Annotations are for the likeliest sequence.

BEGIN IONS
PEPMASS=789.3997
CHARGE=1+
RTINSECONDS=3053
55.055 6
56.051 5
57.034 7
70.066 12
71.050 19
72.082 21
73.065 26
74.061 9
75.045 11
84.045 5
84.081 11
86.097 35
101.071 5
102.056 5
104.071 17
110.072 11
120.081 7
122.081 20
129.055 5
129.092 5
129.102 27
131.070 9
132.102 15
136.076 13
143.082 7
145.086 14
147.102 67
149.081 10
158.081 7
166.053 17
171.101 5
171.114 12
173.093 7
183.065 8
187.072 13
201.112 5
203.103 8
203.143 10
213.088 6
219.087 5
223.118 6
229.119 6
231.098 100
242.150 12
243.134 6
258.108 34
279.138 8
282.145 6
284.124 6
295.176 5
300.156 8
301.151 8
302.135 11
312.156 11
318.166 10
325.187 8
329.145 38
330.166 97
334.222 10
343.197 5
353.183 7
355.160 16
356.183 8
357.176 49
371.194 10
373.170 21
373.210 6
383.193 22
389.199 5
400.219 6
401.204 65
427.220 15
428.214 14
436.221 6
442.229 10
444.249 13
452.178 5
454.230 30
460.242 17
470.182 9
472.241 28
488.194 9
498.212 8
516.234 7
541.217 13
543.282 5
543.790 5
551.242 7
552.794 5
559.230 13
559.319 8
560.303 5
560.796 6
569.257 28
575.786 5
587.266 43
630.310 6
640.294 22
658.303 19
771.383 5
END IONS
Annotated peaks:
- y1, 132.102
- y2, 203.143
- y3, 318.166
- y4, 389.199
- y5, 460.242
- b2, 231.098
- b3, 330.166
- b4, 401.204
- b5, 472.241
- b6, 587.266
- b7, 658.303
- y3-H2O, 300.156
- y4-H2O, 371.194
- y5-H2O, 442.229
- b4-H2O, 383.193
- b5-H2O, 454.230
- b6-H2O, 569.257
- b7-H2O, 640.294
- a1, 74.061
- a2, 203.103
- a4, 373.210
- a5, 444.249
- a7, 630.310
- p-H2O, 771.383
- int(AA), 143.082
- int(VA), 171.114
- int(AD), 187.072
- int(EV), 229.119
- int(VAA), 242.150
- int(AAD), 258.108
- int(AADA), 329.145
- int(VAAD), 357.176
- imm(V), 72.082
- imm(E-H2O), 84.045
- imm(L/I), 86.097
- imm(E), 102.056
First choice: TEVAADAL
Chance of being right: 0.99
Monoisotopic mass: 788.3916 Da; Explained intensity: 55%; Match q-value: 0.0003; Protein match: Small ribosomal subunit protein eS6 (RPS6, P62753); Species: Homo sapiens; Measured neutral mass: 788.392 Da

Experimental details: Taxonomy: Homo sapiens. The sample: strain: HMy2.C1R transfected with HLA-B*40:02; material: B lymphoblastoid cells; extract: HLA class I-bound peptides (W6/32 immunoaffinity, acid elution). The peptides were not produced by a protease digestion step. Measured on Q Exactive (HCD).